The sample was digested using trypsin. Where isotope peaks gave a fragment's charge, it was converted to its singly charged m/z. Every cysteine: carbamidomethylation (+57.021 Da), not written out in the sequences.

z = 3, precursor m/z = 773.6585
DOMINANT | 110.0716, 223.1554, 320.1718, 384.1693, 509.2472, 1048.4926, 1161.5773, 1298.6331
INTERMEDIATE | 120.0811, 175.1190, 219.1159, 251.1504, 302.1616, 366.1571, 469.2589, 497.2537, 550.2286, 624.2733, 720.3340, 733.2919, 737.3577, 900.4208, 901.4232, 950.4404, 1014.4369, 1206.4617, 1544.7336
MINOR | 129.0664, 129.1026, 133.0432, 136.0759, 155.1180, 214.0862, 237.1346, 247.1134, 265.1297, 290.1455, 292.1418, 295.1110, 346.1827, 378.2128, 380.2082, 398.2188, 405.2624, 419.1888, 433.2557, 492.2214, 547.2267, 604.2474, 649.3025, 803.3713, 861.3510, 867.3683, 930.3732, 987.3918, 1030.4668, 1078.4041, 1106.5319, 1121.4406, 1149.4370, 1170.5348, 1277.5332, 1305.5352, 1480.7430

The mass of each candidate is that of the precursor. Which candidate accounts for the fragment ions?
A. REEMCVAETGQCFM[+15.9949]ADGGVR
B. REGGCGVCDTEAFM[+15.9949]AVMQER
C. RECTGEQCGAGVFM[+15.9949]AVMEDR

Final answer: C, RECTGEQCGAGVFM[+15.9949]AVMEDR. Matched b and y fragment ions: 1 for A, 1 for B and 17 for C.

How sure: confident
Peak annotations: imm F = 120.0811; imm C(cam) = 133.0432; y(1) = 175.1190; y(2) = 290.1455; y(3) = 419.1888; b(4) = 547.2267; y(4) = 550.2286; b(5) = 604.2474; y(5) = 649.3025; y(6) = 720.3340; b(6) = 733.2919; y(7)-CH4SO = 803.3713; b(7) = 861.3510; y(7) = 867.3683; y(8)-CH4SO = 950.4404; y(8) = 1014.4369; b(9) = 1078.4041; y(10)-CH4SO = 1106.5319; a(10) = 1121.4406; b(10) = 1149.4370; y(10) = 1170.5348; b(11) = 1206.4617; a(12) = 1277.5332; b(12) = 1305.5352